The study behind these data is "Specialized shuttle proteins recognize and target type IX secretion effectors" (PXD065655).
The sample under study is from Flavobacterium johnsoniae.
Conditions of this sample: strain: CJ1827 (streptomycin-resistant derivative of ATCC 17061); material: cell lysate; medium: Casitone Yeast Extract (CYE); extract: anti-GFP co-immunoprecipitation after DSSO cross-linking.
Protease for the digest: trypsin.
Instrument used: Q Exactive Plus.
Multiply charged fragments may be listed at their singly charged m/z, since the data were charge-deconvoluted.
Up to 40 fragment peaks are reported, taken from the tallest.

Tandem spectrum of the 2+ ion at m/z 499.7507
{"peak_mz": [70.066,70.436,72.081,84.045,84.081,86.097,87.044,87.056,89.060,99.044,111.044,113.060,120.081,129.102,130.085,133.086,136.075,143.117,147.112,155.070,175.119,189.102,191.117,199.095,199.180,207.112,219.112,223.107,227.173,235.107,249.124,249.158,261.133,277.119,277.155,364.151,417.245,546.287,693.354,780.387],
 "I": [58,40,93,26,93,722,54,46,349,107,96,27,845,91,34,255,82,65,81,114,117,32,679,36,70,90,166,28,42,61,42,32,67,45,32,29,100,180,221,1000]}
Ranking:
* AFSFEIER	very high
Modifications: none | Molecular formula: C46H67N11O14 | Precursor error: -0.0 ppm | Intensity explained: 68% | Bonds covered: 5 of 7 | Source protein: Uncharacterized protein (SAMN05444388_110103, A0A1M5SR55) | Neutral mass: 997.487 Da
Annotated peaks: 84.045 is immonium E-H2O, 86.097 is immonium L/I, 120.081 is immonium F, 175.119 is y1, 191.117 is a2, 207.112 is internal-FS-CO, 219.112 is b2, 235.107 is internal-FS, 249.124 is internal-FE-CO, 277.119 is internal-FE, 364.151 is internal-SFE, 417.245 is y3, 546.287 is y4, 693.354 is y5, 780.387 is y6